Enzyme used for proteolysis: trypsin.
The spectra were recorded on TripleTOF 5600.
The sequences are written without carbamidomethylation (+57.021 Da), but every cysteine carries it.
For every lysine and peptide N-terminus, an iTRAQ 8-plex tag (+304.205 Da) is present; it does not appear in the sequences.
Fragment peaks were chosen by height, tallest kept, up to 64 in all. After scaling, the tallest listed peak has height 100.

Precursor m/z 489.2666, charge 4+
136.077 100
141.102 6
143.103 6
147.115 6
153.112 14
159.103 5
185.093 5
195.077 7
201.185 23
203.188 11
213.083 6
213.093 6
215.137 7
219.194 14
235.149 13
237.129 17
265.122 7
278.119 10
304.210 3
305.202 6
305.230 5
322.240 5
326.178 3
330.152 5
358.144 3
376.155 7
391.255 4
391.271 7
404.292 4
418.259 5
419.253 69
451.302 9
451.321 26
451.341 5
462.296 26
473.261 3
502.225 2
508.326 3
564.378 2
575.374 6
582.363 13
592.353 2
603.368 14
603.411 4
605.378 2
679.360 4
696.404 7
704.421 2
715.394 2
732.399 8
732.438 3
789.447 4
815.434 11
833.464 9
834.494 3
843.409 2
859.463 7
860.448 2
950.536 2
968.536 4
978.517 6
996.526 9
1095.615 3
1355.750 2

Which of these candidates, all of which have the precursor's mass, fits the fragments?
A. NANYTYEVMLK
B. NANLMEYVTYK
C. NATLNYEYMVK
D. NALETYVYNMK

NALETYVYNMK, option D.

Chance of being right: 99%
Fragment ions: 451.321 y1 | 582.363 y2 | 696.404 y3 | 859.463 y4 | 419.253 b1 | 603.368 b3 | 833.464 b5 | 996.526 b6 | 1095.615 b7 | 473.261 b2-NH3 | 715.394 b4-NH3 | 978.517 b6-H2O | 391.255 a1 | 462.296 a2 | 575.374 a3 | 968.536 a6 | 136.077 imm(Y)